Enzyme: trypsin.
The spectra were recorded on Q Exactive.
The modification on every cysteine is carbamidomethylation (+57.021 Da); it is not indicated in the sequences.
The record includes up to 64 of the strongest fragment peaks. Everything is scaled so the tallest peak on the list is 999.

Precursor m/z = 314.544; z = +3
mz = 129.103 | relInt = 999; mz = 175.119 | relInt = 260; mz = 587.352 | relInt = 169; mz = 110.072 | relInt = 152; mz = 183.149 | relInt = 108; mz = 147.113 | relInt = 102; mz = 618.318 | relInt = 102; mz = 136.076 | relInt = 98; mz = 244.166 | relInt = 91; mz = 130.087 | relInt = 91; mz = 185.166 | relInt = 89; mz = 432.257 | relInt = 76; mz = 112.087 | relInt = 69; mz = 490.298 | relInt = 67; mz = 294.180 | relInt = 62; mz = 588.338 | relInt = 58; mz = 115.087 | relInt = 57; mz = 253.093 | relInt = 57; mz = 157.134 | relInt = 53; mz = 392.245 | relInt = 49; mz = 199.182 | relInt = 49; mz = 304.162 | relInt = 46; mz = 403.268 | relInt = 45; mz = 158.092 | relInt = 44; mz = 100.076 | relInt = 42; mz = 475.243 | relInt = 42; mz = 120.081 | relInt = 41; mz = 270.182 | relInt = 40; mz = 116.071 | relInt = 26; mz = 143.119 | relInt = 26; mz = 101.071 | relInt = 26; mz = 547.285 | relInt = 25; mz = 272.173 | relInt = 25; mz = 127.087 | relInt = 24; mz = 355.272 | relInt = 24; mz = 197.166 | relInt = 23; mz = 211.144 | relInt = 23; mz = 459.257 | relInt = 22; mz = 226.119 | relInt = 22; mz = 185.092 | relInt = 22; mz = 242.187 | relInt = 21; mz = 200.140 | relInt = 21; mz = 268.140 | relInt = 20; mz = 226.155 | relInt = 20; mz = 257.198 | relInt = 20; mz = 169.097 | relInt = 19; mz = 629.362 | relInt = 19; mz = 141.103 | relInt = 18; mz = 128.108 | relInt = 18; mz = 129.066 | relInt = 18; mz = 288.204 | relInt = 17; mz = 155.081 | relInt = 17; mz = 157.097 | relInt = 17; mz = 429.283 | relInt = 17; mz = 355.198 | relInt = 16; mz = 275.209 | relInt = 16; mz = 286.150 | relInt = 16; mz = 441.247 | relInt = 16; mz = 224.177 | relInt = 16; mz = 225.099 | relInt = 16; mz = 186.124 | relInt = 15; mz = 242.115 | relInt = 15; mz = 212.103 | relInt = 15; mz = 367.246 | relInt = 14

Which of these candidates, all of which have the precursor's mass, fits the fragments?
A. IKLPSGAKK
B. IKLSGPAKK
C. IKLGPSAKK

A, i.e. IKLPSGAKK.

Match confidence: confident, 99%
Peak assignments:
y1	147.113
y2	275.209
y4	403.268
y5	490.298
y6	587.352
y6^2	294.180
b2	242.187
b3	355.272
b5^2	270.182
y1-H2O	129.103
y1-NH3	130.087
y2-H2O	257.198
b2-H2O	224.177